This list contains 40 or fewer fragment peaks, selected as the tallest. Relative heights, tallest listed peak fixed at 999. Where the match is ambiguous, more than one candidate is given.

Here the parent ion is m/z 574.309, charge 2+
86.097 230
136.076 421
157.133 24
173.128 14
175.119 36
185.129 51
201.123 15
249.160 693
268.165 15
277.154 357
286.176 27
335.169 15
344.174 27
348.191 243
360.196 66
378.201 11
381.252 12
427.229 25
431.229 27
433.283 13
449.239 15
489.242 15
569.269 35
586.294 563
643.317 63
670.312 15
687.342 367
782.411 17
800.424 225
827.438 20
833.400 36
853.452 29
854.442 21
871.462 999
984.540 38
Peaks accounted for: 175.12: y1 | 360.20: y3 | 489.24: y4 | 586.29: y5 | 687.34: y6 | 344.17: y6++ | 800.42: y7 | 871.46: y8 | 984.54: y9 | 277.15: b2 | 348.19: b3 | 569.27: y5-NH3 | 670.31: y6-NH3 | 335.17: y6-H2O++ | 782.41: y7-H2O | 853.45: y8-H2O | 854.44: y8-NH3 | 427.23: y8-H2O++ | 249.16: a2 | 157.13: int IA-CO | 185.13: int IA | 268.17: int ALT-H2O | 286.18: int ALT | 86.10: imm L/I | 136.08: imm Y
Call: YIALTPEANR [99%]
Calculated mass: 1146.6033 Da | Intensity explained: 95% | Cleavages seen: 8 of 9 | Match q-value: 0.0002 | From protein: Uncharacterized lipoprotein YddW, UPF0748 family (SAMN05444388_102369, A0A1M5J3A6) | Precursor neutral mass: 1146.603 Da | Stretches of unproven order: A8-N9

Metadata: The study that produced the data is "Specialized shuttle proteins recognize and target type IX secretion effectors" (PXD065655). Biological source: Flavobacterium johnsoniae. Conditions of this sample: strain: CJ1827 (streptomycin-resistant derivative of ATCC 17061); material: cell lysate; medium: Casitone Yeast Extract (CYE); extract: anti-GFP co-immunoprecipitation after DSSO cross-linking. Proteins were proteolysed with trypsin. The measurements were made on Q Exactive Plus. Fragments with a clear isotope pattern were recalculated as singly charged ions.